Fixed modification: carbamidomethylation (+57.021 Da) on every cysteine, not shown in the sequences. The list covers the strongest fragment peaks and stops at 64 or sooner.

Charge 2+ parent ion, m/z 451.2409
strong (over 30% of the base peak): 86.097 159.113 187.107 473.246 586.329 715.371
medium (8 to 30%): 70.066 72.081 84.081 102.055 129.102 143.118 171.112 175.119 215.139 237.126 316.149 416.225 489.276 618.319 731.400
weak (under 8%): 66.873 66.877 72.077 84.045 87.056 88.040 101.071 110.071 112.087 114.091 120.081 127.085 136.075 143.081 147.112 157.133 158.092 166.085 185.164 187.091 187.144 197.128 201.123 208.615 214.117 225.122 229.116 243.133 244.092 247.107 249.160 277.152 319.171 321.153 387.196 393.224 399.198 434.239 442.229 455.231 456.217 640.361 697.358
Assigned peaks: 175.119 -> y1 +R; 319.171 -> y3 +GS; 416.225 -> y4 +P; 208.615 -> y4 2+; 473.246 -> y5 +G; 237.126 -> y5 2+; 586.329 -> y6 +L; 715.371 -> y7 +E; 187.107 -> b2 +SV; 316.149 -> b3 +E; 158.092 -> y1-NH3; 399.198 -> y4-NH3; 455.231 -> y5-H2O; 456.217 -> y5-NH3; 697.358 -> y7-H2O; 159.113 -> a2; 442.229 -> p-H2O 2+; 143.118 -> internal LG-CO; 171.112 -> internal LG; 201.123 -> internal VE-CO; 215.139 -> internal EL-CO; 225.122 -> internal EL-H2O; 229.116 -> internal VE; 243.133 -> internal EL; 70.066 -> imm(P); 72.081 -> imm(V); 84.045 -> imm(E-H2O); 86.097 -> imm(L/I); 102.055 -> imm(E); 112.087 -> imm(R-NH3)
Assignment: SVELGPGSR [99%]
PTMs: none; Formula: C37H64N12O14; Theoretical neutral mass: 900.4665 Da; Error: +0.8 ppm; Explained intensity: 80%; Bonds covered: 6 of 8; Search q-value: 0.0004; Neutral mass: 900.467 Da; Order not shown by the fragments: S1-V2, G7-S8

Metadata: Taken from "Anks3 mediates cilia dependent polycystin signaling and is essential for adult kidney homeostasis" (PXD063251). Source organism: Mus musculus. Conditions of this sample: strain: Pkd1 flox/flox; Pax8rtTA; TetOCre; material: primary kidney cell culture; extract: anti-Anks3 immunoprecipitate, 75 kDa gel band. Cleaved with trypsin. Recorded on Q Exactive Plus.